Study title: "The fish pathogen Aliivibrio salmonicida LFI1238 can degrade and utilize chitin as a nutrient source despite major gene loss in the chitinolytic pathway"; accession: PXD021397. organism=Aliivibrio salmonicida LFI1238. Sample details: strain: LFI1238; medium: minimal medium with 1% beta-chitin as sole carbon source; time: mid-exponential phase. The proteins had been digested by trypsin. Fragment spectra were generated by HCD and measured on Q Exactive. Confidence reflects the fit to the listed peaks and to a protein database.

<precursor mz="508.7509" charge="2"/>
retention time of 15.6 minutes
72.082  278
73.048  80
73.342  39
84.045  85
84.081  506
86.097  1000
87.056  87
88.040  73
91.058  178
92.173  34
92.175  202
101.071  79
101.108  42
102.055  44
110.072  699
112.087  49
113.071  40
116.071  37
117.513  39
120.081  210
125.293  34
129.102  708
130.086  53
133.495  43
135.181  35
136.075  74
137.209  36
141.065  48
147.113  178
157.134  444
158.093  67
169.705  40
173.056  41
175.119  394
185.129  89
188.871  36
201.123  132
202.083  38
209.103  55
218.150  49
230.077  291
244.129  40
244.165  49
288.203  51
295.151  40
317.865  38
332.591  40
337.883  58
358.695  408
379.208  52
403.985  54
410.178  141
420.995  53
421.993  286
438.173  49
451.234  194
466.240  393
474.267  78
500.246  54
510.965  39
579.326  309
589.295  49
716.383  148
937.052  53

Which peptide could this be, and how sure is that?
1. DGGAHLSGFR: very strong, 99%

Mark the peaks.
L/I immonium at 86.097, a1 at 88.040, H immonium at 110.072, R-NH3 immonium at 112.087, F immonium at 120.081, y1-NH3 at 158.093, b2 at 173.056, y1 at 175.119, int. LS at 201.123, a3 at 202.083, int. AH at 209.103, b3 at 230.077, y6^2 at 358.695, y3 at 379.208, a5 at 410.178, b5 at 438.173, y9^2 at 451.234, y4 at 466.240, y5 at 579.326, y6 at 716.383

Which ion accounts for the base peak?
The signal at m/z 86.097 is annotated L/I immonium: the immonium ion of leucine or isoleucine.

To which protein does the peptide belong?
DNA gyrase subunit B (gyrB, B6EP49), residues 279 to 288.